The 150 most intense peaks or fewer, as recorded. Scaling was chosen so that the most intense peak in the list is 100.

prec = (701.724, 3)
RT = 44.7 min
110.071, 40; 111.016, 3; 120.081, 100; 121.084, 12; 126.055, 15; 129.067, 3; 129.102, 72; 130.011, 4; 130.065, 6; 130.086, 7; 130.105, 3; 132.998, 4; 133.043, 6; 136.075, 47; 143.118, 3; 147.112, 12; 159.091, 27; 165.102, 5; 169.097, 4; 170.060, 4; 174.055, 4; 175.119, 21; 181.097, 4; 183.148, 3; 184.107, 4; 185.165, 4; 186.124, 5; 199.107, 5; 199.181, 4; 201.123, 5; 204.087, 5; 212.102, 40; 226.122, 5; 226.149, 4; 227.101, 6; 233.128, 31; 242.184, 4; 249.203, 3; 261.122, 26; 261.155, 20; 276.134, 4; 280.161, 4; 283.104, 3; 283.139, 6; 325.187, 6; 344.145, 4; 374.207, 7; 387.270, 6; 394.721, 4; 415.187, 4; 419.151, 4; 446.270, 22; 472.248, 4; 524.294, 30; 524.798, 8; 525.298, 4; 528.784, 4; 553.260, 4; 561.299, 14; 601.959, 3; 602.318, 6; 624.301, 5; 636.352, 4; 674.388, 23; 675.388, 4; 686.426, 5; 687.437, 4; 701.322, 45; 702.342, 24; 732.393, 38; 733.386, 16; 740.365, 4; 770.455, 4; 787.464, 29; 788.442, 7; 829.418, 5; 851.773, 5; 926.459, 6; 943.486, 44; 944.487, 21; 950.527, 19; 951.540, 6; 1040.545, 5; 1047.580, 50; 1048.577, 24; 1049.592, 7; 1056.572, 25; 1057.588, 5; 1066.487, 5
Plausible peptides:
* KLDLDFPNLPYLLDGKNK, 99%
Chemical formula: C98H155N23O28; Calculated monoisotopic mass: 2102.1412 Da; Intensity explained: 66%; Protein: Glutathione S-transferase Mu 3 (GSTM3, P21266); Observed mass: 2102.150 Da; Residues whose order the peaks leave open: K1-L2, D3-F6, P7-N8, G15-K16
Peak identities:
- 147.112: y1 +K
- 261.155: y2 +N
- 446.270: y4 +GK
- 561.299: y5 +D
- 674.388: y6 +L
- 787.464: y7 +L
- 950.527: y8 +Y
- 1047.580: y9 +P
- 524.294: y9^2+
- 242.184: b2 +KL
- 732.393: b6
- 943.486: b8 +PN
- 472.248: b8^2+
- 1056.572: b9 +L
- 528.784: b9^2+
- 129.102: y1-H2O
- 130.086: y1-NH3
- 926.459: b8-NH3
- 184.107: int(PN-CO)
- 186.124: int(GK)
- 212.102: int(PN)
- 233.128: int(PY-CO)
- 261.122: int(PY)
- 325.187: int(PNL)
- 344.145: int(DLD)
- 374.207: int(LPY)
- 602.318: int(PYLLD)
- 120.081: F immonium
- 136.075: Y immonium
- 121.084: F immonium 13C
- 524.798: y9^2+ 13C
- 525.298: y9^2+ 13C2
- 675.388: y6 13C
- 944.487: b8 13C
- 1048.577: y9 13C

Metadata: The biological source of the sample is Homo sapiens. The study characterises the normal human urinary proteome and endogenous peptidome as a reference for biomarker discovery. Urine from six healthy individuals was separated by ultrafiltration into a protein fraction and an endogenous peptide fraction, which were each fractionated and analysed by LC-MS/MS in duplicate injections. Sample conditions: material: urine; clinical group: healthy; extract: protein fraction (ultrafiltration retentate, digested); fraction: fraction 7-9; method: LC-MS/MS, Q Exactive. Ion dissociation was performed by HCD.